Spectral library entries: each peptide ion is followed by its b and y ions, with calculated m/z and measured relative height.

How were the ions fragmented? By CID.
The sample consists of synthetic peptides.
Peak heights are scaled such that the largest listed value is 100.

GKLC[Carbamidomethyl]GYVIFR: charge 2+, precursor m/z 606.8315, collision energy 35
175.12 3 y1
186.12 14 b2
299.21 18 b3
322.19 14 y2
340.17 1 b6²⁺
349.21 1 y5²⁺
389.70 1 b7²⁺
435.27 18 y3
446.24 1 b8²⁺
457.73 4 y7²⁺
459.24 16 b4
514.27 10 y8²⁺
516.26 5 b5
519.78 1 b9²⁺
534.34 24 y4
578.32 11 y9²⁺
679.32 9 b6
697.40 15 y5
754.42 73 y6
778.39 11 b7
891.48 10 b8
914.46 100 y7
1027.54 79 y8
1038.54 6 b9

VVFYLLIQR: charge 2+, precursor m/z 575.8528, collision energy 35
175.12 8 y1
199.14 17 b2
303.18 24 y2
346.21 14 b3
403.25 2 y6²⁺
416.26 64 y3
476.78 50 y7²⁺
509.28 18 b4
529.35 53 y4
622.36 39 b5
642.43 33 y5
735.44 53 b6
805.49 30 y6
848.53 33 b7
952.56 100 y7
976.59 26 b8
1051.63 2 y8

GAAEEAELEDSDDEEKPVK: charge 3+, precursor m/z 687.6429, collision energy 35
200.10 1 b3
246.18 1 y2
329.15 5 b4
343.23 1 y3
365.21 1 y6²⁺
422.72 2 y7²⁺
458.19 6 b5
471.33 2 y4
480.24 1 y8²⁺
523.75 4 y9²⁺
529.23 5 b6
581.27 6 y10²⁺
600.37 1 y5
645.79 17 y11²⁺
658.27 5 b7
702.33 15 y12²⁺
729.41 1 y6
766.85 43 y13²⁺
771.35 3 b8
802.37 69 y14²⁺
844.44 1 y7
859.85 1 b16²⁺
866.89 99 y15²⁺
900.39 1 b9
908.37 1 b17²⁺
931.41 87 y16²⁺
957.91 5 b18²⁺
959.47 1 y8
966.93 100 y17²⁺
1002.45 1 y18²⁺
1015.42 1 b10
1046.50 1 y9
1102.45 1 b11
1161.53 1 y10
1290.57 1 y11
1332.51 1 b13
1590.59 1 b15

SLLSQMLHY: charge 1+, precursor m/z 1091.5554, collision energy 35
314.21 1 b3
319.14 6 y2
401.24 1 b4
432.22 6 y3
529.30 6 b5
563.26 8 y4
660.34 13 b6
691.32 3 y5
773.42 13 b7
778.36 15 y6
891.44 13 y7
910.48 100 b8
1004.52 1 y8

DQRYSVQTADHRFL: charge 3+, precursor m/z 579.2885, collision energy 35
200.60 1 b3²⁺
218.14 1 y3²⁺
244.09 3 b2
279.17 9 y2
282.13 1 b4²⁺
286.67 63 y4²⁺
325.65 4 b5²⁺
344.18 20 y5²⁺
375.18 9 b6²⁺
379.70 30 y6²⁺
400.19 9 b3
430.22 61 y7²⁺
435.27 27 y3
439.21 16 b7²⁺
489.74 28 b8²⁺
494.25 21 y8²⁺
525.25 7 b9²⁺
543.79 27 y9²⁺
563.26 11 b4
572.33 77 y4
582.77 1 b10²⁺
587.30 3 y10²⁺
650.29 35 b5
651.30 25 b11²⁺
668.84 6 y11²⁺
687.36 87 y5
729.35 29 b12²⁺
746.89 9 y12²⁺
749.36 85 b6
758.39 65 y6
859.44 100 y7
877.42 37 b7
978.46 11 b8
987.50 13 y8
1049.50 9 b9
1086.57 1 y9
1164.53 19 b10